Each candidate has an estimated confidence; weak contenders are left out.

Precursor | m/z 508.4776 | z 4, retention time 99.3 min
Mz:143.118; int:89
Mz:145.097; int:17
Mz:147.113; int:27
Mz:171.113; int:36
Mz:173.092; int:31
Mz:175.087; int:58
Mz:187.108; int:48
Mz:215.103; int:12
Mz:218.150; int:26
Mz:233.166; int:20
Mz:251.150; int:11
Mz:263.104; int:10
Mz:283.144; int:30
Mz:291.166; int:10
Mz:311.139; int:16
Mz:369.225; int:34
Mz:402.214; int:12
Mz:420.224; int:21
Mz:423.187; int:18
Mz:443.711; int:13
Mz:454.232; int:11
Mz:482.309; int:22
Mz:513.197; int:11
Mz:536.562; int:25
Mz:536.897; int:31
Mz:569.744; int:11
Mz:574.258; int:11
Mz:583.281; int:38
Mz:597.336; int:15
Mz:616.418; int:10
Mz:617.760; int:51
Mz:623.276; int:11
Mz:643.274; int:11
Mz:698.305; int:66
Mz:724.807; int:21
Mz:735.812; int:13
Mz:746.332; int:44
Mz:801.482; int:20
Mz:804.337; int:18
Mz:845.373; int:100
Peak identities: 147.113 -> y1 +K, 218.150 -> y2 +A, 420.224 -> y3 +W[Oxidation], 735.812 -> y12^2, 804.337 -> y13^2 +H, 536.562 -> y13^3, 574.258 -> y14^3 +L, 623.276 -> y15^3 +F, 311.139 -> b2 +YF, 617.760 -> b10^2, 724.807 -> b12^2 +VD, 402.214 -> y3-18, 283.144 -> a2, 536.897 -> y13^3+i
Interpretation: YFLHDDRDDGVDYW[Oxidation]AK
Assignment confidence: 0.90
Chemical formula: C92H123N23O30 | Monoisotopic mass: 2029.8806 Da | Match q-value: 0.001 | Protein match: Bcl-2-associated transcription factor 1 (BCLAF1, Q9NYF8) | Residues whose order the peaks leave open: D5-G10, V11-D12

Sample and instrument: The sample is from Homo sapiens. Experimental condition: strain: HEK293T; material: cells (anti-FLAG immunoprecipitate); treatment: empty vector control; time: 48 h after transfection; extract: glycine eluate, trypsin digest. Proteolytic enzyme: trypsin. The instrument in this experiment was Q Exactive; ions were fragmented by HCD.